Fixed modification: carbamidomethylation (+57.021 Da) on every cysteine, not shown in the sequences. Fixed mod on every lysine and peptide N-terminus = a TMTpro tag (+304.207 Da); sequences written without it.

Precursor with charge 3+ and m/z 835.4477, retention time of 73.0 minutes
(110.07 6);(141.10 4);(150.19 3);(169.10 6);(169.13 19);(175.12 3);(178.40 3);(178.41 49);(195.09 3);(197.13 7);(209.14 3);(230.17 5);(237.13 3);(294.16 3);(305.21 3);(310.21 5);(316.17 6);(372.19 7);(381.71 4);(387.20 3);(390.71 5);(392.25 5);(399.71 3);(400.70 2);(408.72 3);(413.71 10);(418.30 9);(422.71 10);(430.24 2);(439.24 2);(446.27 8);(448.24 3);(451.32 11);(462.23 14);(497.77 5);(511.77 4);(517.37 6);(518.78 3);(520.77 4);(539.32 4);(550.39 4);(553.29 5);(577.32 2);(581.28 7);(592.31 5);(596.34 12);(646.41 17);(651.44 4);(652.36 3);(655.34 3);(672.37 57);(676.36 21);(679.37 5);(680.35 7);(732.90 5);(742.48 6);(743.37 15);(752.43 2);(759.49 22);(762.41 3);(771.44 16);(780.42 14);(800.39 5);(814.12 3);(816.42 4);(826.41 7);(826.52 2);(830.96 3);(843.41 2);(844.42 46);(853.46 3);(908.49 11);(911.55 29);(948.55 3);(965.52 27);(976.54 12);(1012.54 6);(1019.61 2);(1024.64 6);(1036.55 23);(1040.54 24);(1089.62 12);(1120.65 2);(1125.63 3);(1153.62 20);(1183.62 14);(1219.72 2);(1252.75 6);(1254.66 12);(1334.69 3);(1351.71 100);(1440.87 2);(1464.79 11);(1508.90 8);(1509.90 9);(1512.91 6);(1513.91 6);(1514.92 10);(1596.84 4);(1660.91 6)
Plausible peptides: {"SFGM(+15.99)TPVLPAFAGHVPEAVTR": "99%"}
Chemical formula: C108[13C]7H179N27[15N]2O31S; Theoretical neutral mass: 2503.3218 Da; Error: -0.2 ppm; Explained intensity: 64%; Bonds covered: 16 of 20; From protein: Alpha-N-acetylglucosaminidase (NAGLU, P54802); Location: 235-255; Organism: Homo sapiens; Observed mass: 2503.321 Da; Stretches of unproven order: P6-V7, P16-E17, A18-T20
Interpreted peaks: 110.07 is H immonium; 141.10 is internal PA-CO; 169.10 is internal PA; 169.13 is internal PV-CO; 175.12 is y1; 195.09 is internal GH; 197.13 is internal PV; 209.14 is internal HV-CO; 237.13 is internal HV; 294.16 is internal GHV; 305.21 is tag ion; 310.21 is internal PVL; 316.17 is internal PAF; 387.20 is internal PAFA; 392.25 is b1; 446.27 is y4; 518.78 is y10++; 539.32 is b2; 581.28 is internal PAFAGH; 592.31 is y11++; 596.34 is b3; 655.34 is y6-NH3; 672.37 is y6; 676.36 is y13++; 679.37 is b4-CH4SO; 732.90 is y14++; 743.37 is b4; 771.44 is y7; 780.42 is b5-CH4SO; 814.12 is precursor-CH4SO+++; 816.42 is a5; 826.41 is b5-H2O; 830.96 is y16++; 844.42 is b5; 908.49 is y8; 965.52 is y9; 976.54 is b7-CH4SO; 1012.54 is a7; 1036.55 is y10; 1040.54 is b7; 1089.62 is b8-CH4SO; 1125.63 is a8; 1153.62 is b8; 1183.62 is y11; 1254.66 is y12; 1334.69 is y13-NH3; 1351.71 is y13; 1464.79 is y14; 1596.84 is b13; 1660.91 is y16
Probably mixed in: LVELPYTVK, charge 2, m/z 835.52; its peaks: 451.32 is y1; 517.37 is b2; 550.39 is y2; 646.41 is b3; 651.44 is y3; 759.49 is b4; 911.55 is y5; 1019.61 is b6; 1024.64 is y6; 1120.65 is b7; 1219.72 is b8; 1252.75 is y8

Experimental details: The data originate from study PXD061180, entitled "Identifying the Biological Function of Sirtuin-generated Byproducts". Organism(s): Homo sapiens. The proteins underwent trypsin digestion. Acquisition: HCD on Orbitrap Fusion Lumos.